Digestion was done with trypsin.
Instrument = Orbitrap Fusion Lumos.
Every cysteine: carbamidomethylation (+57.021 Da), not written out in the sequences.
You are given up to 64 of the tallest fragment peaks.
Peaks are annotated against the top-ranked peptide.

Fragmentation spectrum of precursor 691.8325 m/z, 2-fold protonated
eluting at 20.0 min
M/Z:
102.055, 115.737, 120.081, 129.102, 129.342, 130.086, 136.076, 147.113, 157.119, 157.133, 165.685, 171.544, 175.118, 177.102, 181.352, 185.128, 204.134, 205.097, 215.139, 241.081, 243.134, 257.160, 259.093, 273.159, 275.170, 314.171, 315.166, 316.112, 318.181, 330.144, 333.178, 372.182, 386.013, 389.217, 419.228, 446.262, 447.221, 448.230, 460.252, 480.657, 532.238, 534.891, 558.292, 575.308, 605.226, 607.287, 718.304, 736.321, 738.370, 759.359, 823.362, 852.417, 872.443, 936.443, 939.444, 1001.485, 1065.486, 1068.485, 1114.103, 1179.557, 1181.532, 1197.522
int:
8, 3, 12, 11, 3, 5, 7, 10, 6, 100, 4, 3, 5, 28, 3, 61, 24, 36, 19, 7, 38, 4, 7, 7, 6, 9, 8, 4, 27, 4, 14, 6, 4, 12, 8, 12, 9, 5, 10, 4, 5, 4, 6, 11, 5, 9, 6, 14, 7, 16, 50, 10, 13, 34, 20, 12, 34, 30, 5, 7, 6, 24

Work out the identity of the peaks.
y1	147.11
y2	275.17
y3	389.22
y4	460.25
y5	607.29
y6	736.32
y7	823.36
y8	936.44
y9	1065.49
b2	205.10
b3	318.18
b4	447.22
y1-H2O	129.10
y1-NH3	130.09
y2-H2O	257.16
y7-CH4SO	759.36
y8-CH4SO	872.44
y9-CH4SO	1001.49
a2	177.10
a4	419.23
E immonium	102.06
F immonium	120.08

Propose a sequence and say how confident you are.
GFIELSEM[Oxidation]ANQK - almost certain, 99%
Probably mixed in: ALEESNYELEGK, charge 2, m/z 691.33; its peaks: b2 185.13, y2 204.13, b3 314.17, y3 333.18, y4 446.26, y5 575.31, y6 738.37, y8 939.44, y9 1068.49, y10 1197.52